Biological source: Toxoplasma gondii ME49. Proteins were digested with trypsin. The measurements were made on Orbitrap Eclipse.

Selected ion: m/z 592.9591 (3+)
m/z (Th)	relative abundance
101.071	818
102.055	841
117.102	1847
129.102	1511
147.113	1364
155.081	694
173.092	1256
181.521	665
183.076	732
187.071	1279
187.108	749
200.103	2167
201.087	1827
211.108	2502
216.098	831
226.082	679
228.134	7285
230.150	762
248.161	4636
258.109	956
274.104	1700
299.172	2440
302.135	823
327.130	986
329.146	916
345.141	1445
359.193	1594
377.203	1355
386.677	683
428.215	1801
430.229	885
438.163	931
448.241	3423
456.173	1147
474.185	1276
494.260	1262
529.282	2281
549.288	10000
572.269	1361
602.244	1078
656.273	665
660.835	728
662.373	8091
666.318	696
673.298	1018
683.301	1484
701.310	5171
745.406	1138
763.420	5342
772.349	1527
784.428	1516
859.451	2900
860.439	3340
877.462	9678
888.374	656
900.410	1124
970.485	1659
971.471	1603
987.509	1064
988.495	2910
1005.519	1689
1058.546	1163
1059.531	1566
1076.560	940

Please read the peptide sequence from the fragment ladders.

Converting the precursor at m/z 592.9591 (3+) to neutral mass gives 1775.855 Da.

y-ion series, C-terminus onward, starting at 19.018 (water plus a proton):
y1 147.113: +128.095 = K
y2 248.161: +101.048 = T
y3 377.203: +129.042 = E
y4 448.241: +71.038 = A
y5 549.288: +101.047 = T
y6 662.373: +113.085 = L/I
y7 763.420: +101.047 = T
y8 877.462: +114.042 = N
y9 1005.519: +128.057 = Q
y10 1076.560: +71.041 = A
Taking the last y ion from MH+ leaves 700.30 = an unresolved gap

b ladder from the N-terminus, baseline proton = 1.007:
b2 228.134: +227.127 = a gap (could be A + R, or L/I + N, or Q + V, in either order)
b3 299.172: +71.038 = A
b4 428.215: +129.043 = E
b6 572.269: +144.054 = a gap (could be G + S, in either order)
b7 701.310: +129.041 = E
b8 772.349: +71.039 = A
b9 900.410: +128.061 = Q

Sequence with mass gaps: {227.127}AE{144.054}EAQNTLTAETK. Each L may be isoleucine.

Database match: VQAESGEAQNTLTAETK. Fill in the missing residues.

227.127 = VQ (calculated 227.127)
144.054 = SG (calculated 144.053)
The peptide's calculated mass is 1775.854 Da.

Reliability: firm
Ions assigned:
| m/z | ion |
|---|---|
| 147.113 | y1 |
| 248.161 | y2 |
| 377.203 | y3 |
| 448.241 | y4 |
| 549.288 | y5 |
| 662.373 | y6 |
| 763.420 | y7 |
| 877.462 | y8 |
| 1005.519 | y9 |
| 1076.560 | y10 |
| 228.134 | b2 |
| 299.172 | b3 |
| 428.215 | b4 |
| 572.269 | b6 |
| 701.310 | b7 |
| 772.349 | b8 |
| 900.410 | b9 |
| 129.102 | y1-H2O |
| 230.150 | y2-H2O |
| 359.193 | y3-H2O |
| 430.229 | y4-H2O |
| 745.406 | y7-H2O |
| 859.451 | y8-H2O |
| 860.439 | y8-NH3 |
| 987.509 | y9-H2O |
| 988.495 | y9-NH3 |
| 494.260 | y9-H2O^2 |
| 1058.546 | y10-H2O |
| 1059.531 | y10-NH3 |
| 211.108 | b2-NH3 |
| 683.301 | b7-H2O |
| 155.081 | TA-H2O internal |
| 173.092 | TA internal |
| 183.076 | AE-H2O internal |
| 187.071 | GE internal |
| 200.103 | QA internal |
| 201.087 | AE internal |
| 216.098 | NT internal |
| 258.109 | GEA internal |
| 274.104 | ESG internal |
| 302.135 | TAE internal |
| 329.146 | QAE internal |
| 345.141 | AESG internal |
| 101.071 | imm Q |
| 102.055 | imm E |